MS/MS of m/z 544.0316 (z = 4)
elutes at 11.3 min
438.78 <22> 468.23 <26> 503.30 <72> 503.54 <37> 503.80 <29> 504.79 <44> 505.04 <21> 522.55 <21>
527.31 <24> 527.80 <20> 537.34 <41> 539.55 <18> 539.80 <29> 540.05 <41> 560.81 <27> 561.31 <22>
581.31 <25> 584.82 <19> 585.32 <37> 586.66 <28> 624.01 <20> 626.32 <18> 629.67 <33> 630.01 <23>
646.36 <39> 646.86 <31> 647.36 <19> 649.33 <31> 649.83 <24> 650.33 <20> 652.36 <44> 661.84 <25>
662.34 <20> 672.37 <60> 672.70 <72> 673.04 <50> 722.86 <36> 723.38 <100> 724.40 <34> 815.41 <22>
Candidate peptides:
* SAKEKGKFEDMAKADKARY [99%]
Mods: none
Calculated monoisotopic mass: 2172.0997 Da
Share of listed intensity explained: 47%
Protein match: High mobility group protein B1 (HMGB1, P09429)
Position in protein: 53-71
Taxon: Homo sapiens
Residues the ladder does not order: S1-A2, K3-K5, G6-K7, K16-Y19
Matched peaks:
537.34  y4
652.36  y5
723.38  y6
584.82  y10^2+
649.33  y11^2+
722.86  y12^2+
815.41  y14^2+
672.70  y17^3+
438.78  b8^2+
503.30  b9^2+
560.81  b10^2+
626.32  b11^2+
661.84  b12^2+
527.31  y9^2+ or b5-NH3
539.80  precursor-H2O^4+
724.40  y6 isotope

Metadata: Organism: Homo sapiens. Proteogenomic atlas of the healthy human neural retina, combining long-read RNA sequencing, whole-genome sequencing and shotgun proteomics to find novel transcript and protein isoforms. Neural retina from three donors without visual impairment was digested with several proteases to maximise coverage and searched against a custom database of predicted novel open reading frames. Digest: chymotrypsin. MS used: timsTOF Pro 2. Low-resolution MS/MS; allow 0.5 m/z on fragment masses.